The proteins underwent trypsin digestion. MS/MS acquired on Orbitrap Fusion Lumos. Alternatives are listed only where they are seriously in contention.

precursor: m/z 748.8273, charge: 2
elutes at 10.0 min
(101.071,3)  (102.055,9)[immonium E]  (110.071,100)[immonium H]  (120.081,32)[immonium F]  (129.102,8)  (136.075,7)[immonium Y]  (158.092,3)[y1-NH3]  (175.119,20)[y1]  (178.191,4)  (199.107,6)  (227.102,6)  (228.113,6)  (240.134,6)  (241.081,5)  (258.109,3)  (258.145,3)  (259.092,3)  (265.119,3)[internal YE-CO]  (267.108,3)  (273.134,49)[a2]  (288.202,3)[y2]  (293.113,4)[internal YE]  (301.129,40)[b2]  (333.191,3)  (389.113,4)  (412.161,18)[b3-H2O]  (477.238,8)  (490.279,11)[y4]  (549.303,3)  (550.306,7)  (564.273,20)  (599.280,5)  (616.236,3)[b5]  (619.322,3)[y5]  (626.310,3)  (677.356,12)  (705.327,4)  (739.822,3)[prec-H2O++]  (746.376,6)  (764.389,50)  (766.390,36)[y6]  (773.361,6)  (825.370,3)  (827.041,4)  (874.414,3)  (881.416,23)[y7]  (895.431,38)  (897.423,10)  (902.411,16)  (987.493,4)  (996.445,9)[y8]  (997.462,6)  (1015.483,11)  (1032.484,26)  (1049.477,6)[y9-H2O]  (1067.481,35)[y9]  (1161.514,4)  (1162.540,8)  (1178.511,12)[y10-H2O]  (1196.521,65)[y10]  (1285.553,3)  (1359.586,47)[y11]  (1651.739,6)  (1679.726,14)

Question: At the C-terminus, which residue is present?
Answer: The residue is arginine (R).

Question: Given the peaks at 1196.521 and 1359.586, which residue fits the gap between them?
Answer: Spacing 163.065 -> tyrosine (Y), residue mass 163.063.

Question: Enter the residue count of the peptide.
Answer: It contains 12 residues.

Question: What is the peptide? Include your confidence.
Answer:
* HYEADDFEMAIR [99%]

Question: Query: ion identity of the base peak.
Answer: Peak at m/z 110.071, assigned immonium H: the immonium ion of histidine.

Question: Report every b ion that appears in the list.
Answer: b2 and b5.

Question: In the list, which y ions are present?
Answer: y1, y2, y4, y5, y6, y7, y8, y9, y10 and y11.

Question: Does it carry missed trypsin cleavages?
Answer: The peptide contains none.